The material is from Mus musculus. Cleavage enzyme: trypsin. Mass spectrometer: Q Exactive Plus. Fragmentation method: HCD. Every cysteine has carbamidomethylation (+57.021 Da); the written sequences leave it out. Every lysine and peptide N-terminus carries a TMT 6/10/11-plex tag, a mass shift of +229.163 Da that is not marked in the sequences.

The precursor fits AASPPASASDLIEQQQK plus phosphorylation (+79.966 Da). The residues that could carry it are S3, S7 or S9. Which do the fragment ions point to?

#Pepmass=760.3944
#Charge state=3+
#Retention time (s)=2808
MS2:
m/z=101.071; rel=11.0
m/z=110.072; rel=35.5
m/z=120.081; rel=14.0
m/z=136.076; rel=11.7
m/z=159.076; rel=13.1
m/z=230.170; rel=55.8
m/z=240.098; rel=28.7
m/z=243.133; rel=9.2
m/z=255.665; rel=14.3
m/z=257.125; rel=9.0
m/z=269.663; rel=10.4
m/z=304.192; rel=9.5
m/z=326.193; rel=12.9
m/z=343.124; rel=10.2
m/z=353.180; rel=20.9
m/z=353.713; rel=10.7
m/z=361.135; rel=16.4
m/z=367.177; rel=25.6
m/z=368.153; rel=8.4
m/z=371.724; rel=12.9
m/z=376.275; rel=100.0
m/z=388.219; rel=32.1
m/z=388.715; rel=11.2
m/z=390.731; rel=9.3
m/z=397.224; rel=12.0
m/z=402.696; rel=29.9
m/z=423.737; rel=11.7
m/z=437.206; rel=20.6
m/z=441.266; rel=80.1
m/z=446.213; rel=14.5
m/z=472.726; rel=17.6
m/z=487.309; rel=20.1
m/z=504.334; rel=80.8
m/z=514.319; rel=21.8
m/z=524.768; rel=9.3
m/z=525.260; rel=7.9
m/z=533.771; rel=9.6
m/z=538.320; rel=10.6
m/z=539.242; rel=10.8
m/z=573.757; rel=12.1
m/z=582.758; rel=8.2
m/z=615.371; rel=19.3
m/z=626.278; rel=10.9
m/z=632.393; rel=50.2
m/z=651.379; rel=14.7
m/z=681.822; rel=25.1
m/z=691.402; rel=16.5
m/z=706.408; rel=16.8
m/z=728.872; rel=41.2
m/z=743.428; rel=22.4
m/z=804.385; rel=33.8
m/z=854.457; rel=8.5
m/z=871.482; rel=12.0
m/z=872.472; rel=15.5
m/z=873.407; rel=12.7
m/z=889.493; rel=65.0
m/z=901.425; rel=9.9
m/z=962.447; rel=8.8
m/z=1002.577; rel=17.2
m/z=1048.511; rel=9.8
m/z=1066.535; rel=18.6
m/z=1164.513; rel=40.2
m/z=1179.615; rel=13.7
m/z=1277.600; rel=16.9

Take b3 at 539.242 and b6 at 804.385: this evidence fits S3 and not S7. Take b3 at 539.242, b6 at 804.385 and b8 at 962.447: this evidence fits S3 and not S9. Modified at S3: AAS[Phospho]PPASASDLIEQQQK.

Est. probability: 99%
Annotation: 376.275 (y1), 504.334 (y2), 441.266 (b3-H3PO4), 889.493 (y5), 230.170 (intact tag), 632.393 (y3), 1164.513 (b10), 804.385 (b6), 743.428 (y4-NH3), 353.180 (int PPAS), 487.309 (y2-NH3), 615.371 (y3-NH3), 1066.535 (b10-H3PO4), 1002.577 (y6), 1277.600 (b11), 706.408 (b6-H3PO4), 361.135 (int SASD), 872.472 (y5-NH3), 1179.615 (b11-H3PO4), 159.076 (int AS), 873.407 (b7-H2O), 871.482 (y5-H2O), 101.071 (Imm-Q), 539.242 (b3), 538.320 (b4-H3PO4), 243.133 (int IE), 257.125 (int QQ), 962.447 (b8)